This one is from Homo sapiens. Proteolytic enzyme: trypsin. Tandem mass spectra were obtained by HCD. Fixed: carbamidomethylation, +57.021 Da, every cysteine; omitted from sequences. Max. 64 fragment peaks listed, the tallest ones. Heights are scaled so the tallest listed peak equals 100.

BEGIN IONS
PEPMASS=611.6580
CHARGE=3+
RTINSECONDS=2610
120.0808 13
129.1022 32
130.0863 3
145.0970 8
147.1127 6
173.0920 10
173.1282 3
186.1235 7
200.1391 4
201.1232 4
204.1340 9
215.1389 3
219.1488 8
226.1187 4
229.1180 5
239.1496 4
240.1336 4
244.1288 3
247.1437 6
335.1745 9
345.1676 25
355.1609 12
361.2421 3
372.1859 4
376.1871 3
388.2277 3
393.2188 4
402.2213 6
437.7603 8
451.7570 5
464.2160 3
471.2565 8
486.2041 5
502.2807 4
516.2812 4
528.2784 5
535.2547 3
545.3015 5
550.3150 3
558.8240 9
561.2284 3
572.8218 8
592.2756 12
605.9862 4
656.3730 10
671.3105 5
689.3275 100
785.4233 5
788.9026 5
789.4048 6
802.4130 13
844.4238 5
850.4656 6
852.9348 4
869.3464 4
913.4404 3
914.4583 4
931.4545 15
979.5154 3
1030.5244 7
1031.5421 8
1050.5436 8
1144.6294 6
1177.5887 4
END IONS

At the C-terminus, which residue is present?
K (lysine).

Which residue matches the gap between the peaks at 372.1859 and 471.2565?
The peaks are 99.0706 apart, matching valine (V) with residue mass 99.0684.

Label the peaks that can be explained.
120.08: b2-H2O++
129.10: y1-H2O+
130.09: y1-NH3+
147.11: y1+
186.12: y2-H2O+
201.12: VE-CO internal
204.13: y2+
219.15: FV-CO internal
226.12: PGA internal
229.12: VE internal
239.15: b2-H2O+
240.13: b2-NH3+
247.14: FV internal
335.17: y3+
345.17: y7++
355.16: b3-NH3+
372.19: b3+
376.19: FVE internal
393.22: b7-H2O++
402.22: b7++
451.76: b8++
464.22: y4+
471.26: b4+
486.20: PGAEM internal
516.28: b9++
528.28: b5+
535.25: y5+
572.82: b10++
592.28: y6+
605.99: precursor-NH3+++
656.37: b6+
671.31: y7-H2O+
689.33: y7+
785.42: b7-H2O+
788.90: y15++
789.40: y15++ 13C
802.41: y8+
844.42: y16-NH3++
852.93: y16++
913.44: y9-H2O+
931.45: y9+
1030.52: y10+
1031.54: b9+
1144.63: b10+
1177.59: y11+

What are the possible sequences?
1) KQDVGKFVELPGAEMGK - very high, 99%